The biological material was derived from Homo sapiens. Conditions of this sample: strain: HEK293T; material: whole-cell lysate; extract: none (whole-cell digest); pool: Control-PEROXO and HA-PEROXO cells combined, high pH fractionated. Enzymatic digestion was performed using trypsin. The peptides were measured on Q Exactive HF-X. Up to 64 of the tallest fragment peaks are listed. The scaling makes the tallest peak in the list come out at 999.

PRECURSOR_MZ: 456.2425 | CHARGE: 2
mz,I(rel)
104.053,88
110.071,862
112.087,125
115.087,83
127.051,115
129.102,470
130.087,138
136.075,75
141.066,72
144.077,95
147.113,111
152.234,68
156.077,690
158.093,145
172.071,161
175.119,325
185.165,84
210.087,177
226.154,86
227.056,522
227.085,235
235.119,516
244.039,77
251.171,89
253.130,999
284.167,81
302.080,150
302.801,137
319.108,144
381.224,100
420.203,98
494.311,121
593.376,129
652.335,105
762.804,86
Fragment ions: 156.077 (y1 +H); 253.130 (y2 +P); 381.224 (y3 +K); 494.311 (y4 +L); 593.376 (y5 +V); 172.071 (b2 +NG); 319.108 (b3 +M(ox)); 235.119 (y2-H2O); 302.080 (b3-NH3); 144.077 (a2); 226.154 (int KP); 104.053 (imm M); 110.071 (imm H)
Candidate sequences:
* NGM(ox)VLKPH, high
Formula: C39H66N12O11S
Error: +1.1 ppm
Matched intensity: 55%
Backbone bonds with an ion: 6 of 7
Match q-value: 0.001
Species: Homo sapiens
Cleavage: one end was not made by the enzyme
Stretches of unproven order: N1-G2